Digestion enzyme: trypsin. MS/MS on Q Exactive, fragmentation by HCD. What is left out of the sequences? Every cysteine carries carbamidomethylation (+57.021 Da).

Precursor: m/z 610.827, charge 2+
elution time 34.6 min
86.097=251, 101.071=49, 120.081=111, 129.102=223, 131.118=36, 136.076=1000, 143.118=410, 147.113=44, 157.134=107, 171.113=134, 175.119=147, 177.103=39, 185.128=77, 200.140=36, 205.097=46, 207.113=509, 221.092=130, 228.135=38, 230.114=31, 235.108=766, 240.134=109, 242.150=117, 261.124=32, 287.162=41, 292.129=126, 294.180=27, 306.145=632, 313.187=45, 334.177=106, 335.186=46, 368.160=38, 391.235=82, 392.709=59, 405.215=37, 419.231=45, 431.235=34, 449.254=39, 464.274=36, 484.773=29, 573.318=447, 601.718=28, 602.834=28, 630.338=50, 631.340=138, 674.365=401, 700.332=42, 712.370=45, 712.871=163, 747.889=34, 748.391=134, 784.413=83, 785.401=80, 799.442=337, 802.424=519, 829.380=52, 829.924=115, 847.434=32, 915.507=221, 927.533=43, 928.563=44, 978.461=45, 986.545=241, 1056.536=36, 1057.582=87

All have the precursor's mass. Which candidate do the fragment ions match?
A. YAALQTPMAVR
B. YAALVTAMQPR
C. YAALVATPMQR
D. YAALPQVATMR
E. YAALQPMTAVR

It is A, YAALQTPMAVR. Counting the matched b and y ions gives 11 for A, 8 for B, 8 for C, 8 for D and 9 for E.

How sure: near certain
Marked peaks:
  175.12 y1
  573.32 y5
  287.16 y5^2
  674.37 y6
  802.42 y7
  915.51 y8
  986.55 y9
  1057.58 y10
  235.11 b2
  306.15 b3
  419.23 b4
  784.41 y7-18
  785.40 y7-17
  392.71 y7-18^2
  449.25 y8-18^2
  484.77 y9-18^2
  207.11 a2
  391.24 a4
  157.13 AL-28 internal
  185.13 AL internal
  230.11 QT internal
  242.15 LQ internal
  313.19 ALQ internal
  86.10 immonium L/I
  101.07 immonium Q
  136.08 immonium Y
Probably co-isolated: GIYAYGFEKPSAIQQR, charge 3, m/z 609.98; its peaks: b2 171.11, b3 334.18, b4 405.22, y3 431.24, y7 799.44, y8 927.53